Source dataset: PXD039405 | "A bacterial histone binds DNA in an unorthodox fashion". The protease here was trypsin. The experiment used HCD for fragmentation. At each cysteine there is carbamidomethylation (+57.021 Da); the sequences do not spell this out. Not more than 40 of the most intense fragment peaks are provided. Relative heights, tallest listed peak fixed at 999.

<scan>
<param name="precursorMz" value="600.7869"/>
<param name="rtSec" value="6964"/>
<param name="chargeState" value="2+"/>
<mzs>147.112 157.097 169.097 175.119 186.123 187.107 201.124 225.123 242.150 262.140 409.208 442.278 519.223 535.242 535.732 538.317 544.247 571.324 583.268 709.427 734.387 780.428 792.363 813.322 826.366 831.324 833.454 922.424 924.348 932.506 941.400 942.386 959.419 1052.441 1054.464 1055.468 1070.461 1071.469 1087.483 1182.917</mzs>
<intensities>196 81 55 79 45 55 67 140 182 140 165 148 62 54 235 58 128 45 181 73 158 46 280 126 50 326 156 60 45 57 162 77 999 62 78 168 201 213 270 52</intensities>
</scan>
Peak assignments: y1 147.112; b2-NH3 225.123; b2 242.150; y2 262.140; y3 409.208; y9-H2O^2+ 535.242; y9-NH3^2+ 535.732; y9^2+ 544.247; b7 792.363; b8-NH3 922.424; y8-H2O 941.400; y8-NH3 942.386; y8 959.419; b9 1054.464; y9-NH3 1070.461; y9-NH3 13C 1071.469; y9 1087.483
ID: IQGGWLDFDK and a sodium ion in place of a proton (+21.982 Da), position not fixed by the fragments, 90%
From protein: Large ribosomal subunit protein uL1 (rplA, Q6MJ04)
Measured neutral mass: 1199.559 Da